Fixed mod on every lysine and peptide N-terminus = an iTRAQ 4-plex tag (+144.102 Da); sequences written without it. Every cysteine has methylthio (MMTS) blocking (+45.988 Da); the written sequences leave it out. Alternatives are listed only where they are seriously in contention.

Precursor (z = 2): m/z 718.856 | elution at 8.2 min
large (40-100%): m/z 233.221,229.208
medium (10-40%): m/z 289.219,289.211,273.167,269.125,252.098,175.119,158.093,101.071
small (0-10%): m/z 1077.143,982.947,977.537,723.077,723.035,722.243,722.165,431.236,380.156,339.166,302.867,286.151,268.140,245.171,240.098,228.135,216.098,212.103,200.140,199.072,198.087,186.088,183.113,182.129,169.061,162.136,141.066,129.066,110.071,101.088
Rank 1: QVQGM[Oxidation]QSSQQR - 0.90
Cleavages seen: 3 of 10
Source protein: V-type proton ATPase subunit G 2 (Atp6v1g2, Q9WTT4)
Protein positions: 80-90
Measured neutral mass: 1435.697 Da
Peaks accounted for: imm Q at 101.071, y1-NH3 at 158.093, y1 at 175.119, a1 at 245.171, b1 at 273.167, y2-NH3 at 286.151, y3 at 431.236

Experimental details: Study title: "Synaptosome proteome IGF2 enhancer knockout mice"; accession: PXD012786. Taxon: Mus musculus. Experimental condition: strain: 129S1 background; material: striatal synaptosomes; itraq channels: wild type and Igf2 enhancer knockout striatum pools. Proteolysis: trypsin. The measurements were made on Q Exactive.